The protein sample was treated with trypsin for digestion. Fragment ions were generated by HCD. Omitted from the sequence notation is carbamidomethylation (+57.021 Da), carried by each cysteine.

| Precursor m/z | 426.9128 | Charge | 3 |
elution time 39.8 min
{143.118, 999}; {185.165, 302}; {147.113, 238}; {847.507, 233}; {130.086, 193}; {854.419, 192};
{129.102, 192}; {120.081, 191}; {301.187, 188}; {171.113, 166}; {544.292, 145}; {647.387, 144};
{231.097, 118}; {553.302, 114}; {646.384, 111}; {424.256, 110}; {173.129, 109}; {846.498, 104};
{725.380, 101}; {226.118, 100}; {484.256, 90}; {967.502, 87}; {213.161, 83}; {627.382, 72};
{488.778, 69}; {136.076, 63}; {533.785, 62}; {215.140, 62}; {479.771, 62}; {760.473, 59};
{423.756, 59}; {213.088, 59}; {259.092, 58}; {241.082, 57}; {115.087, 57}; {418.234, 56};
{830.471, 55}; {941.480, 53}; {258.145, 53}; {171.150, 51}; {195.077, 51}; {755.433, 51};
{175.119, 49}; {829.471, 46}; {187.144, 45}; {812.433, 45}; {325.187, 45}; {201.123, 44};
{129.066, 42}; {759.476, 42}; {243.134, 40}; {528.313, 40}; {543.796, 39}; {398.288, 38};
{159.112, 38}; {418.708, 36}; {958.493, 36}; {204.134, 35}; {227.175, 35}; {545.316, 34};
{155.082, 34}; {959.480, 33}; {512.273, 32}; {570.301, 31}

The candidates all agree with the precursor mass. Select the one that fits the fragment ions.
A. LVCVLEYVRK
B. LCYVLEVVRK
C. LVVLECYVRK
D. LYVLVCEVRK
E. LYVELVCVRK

C: LVVLECYVRK. Matched b and y ions: 3 for A, 1 for B, 7 for C, 1 for D and 1 for E.

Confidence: very strong, 99%
Peak annotations:
| m/z | ion |
|---|---|
| 129.102 | y1-H2O |
| 130.086 | y1-NH3 |
| 136.076 | imm. Y |
| 147.113 | y1 |
| 185.165 | a2 |
| 213.161 | b2 |
| 418.708 | y6-H2O^2+ |
| 484.256 | y7^2+ |
| 533.785 | y8^2+ |
| 725.380 | y5 |
| 854.419 | y6 |
| 967.502 | y7 |